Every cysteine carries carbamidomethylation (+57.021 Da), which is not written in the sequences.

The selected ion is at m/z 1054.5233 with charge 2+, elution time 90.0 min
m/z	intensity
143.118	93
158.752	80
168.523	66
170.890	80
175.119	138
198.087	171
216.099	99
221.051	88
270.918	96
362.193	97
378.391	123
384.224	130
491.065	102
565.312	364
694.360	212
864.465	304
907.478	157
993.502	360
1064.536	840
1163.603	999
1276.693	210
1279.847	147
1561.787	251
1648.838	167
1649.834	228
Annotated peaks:
- y1, 175.119
- b3-18, 198.087
- b3, 216.099
- y5, 565.312
- y6, 694.360
- y8, 864.465
- y9, 993.502
- y10, 1064.536
- y11, 1163.603
- y12, 1276.693
- y15, 1561.787
- y16, 1648.838
- y16+i, 1649.834
Peptide: GTGLMSGNNIVAEAVESFGVR (prob. 99%)
Formula: C89H146N26O31S; Calculated monoisotopic mass: 2107.0368 Da; Mass error: -2.3 ppm; Bond coverage: 11 of 20; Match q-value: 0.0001

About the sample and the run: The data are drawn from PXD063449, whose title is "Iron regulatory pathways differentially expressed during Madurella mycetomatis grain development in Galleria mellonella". This sample is of Madurella mycetomatis origin. Experimental condition: strain: MM55; material: mycelia; treatment: iron limitation; time: 7 days; medium: iron-deplete yeast nitrogen base with glucose and glutamine, pH 6.5; extract: SDS lysate, FASP tryptic digest. For digestion, trypsin was used. Instrument: Q Exactive; fragmentation: HCD.